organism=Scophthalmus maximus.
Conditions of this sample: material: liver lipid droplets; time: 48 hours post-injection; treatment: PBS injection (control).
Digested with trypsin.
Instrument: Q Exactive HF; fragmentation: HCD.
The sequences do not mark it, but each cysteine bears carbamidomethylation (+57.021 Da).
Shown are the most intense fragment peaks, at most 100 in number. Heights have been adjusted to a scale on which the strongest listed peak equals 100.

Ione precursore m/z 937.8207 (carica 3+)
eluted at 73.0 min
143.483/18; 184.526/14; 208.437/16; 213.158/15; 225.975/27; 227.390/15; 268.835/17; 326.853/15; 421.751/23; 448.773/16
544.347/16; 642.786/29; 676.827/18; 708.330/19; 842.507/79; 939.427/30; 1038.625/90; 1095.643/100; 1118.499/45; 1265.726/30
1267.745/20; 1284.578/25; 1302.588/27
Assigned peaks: b2 213.158, y8++ 421.751, b12-H2O++ 642.786, b13++ 708.330, y8 842.507, y10 1038.625, y11 1095.643, b10 1118.499, y13 1265.726, b12-H2O 1284.578, b12 1302.588
Possible peptides:
1) IVSYHVSGCDPSIMGIGPVPAITEALK, 90%
PTMs: only the fixed ones | Chemical formula: C125H203N31O38S2 | Monoisotopic mass: 2810.4347 Da | Share of listed intensity explained: 68% | Bond coverage: 8 of 26 | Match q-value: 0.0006 | Order not fixed by the main ion series: I1-V2, S3-D10, P11-S12, G15-I16, P18-V19, P20-K27